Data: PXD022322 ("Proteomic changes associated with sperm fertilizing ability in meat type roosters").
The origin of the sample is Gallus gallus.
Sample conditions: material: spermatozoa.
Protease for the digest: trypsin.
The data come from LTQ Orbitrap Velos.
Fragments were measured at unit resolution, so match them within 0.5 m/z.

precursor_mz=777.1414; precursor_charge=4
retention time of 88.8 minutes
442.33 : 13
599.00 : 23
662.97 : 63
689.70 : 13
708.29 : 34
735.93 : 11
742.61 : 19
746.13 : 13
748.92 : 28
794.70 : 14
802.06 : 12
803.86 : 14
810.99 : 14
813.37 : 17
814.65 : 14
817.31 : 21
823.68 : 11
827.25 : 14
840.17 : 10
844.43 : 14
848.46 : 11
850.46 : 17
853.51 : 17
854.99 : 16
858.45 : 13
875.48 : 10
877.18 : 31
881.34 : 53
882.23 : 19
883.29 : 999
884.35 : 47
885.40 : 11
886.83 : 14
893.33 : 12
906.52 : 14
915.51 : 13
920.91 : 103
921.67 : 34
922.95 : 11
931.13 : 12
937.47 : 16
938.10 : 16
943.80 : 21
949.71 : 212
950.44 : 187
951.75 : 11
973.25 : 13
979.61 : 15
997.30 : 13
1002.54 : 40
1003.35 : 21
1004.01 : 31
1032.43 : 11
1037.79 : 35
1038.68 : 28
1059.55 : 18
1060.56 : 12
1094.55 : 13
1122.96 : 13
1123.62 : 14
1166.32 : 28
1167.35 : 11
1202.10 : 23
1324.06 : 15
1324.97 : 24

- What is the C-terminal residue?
  The residue is arginine (R).

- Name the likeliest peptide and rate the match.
  VC[Carbamidomethyl]SLPFASGLAELGAHWIHGPSEGNPVFR
Estimated confidence: 99%
Lower-ranked matches: none

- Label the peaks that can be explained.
  y9 at 1002.54, y11++ at 599.00, y19++ at 1037.79, y22++ at 1166.32, y23++ at 1202.10, y26+++ at 920.91, y27+++ at 949.71, y9 13C at 1003.35

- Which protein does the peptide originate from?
  Peroxisomal N(1)-acetyl-spermine/spermidine oxidase (PAOX, A0A8V0ZQU7), residues 45 to 73.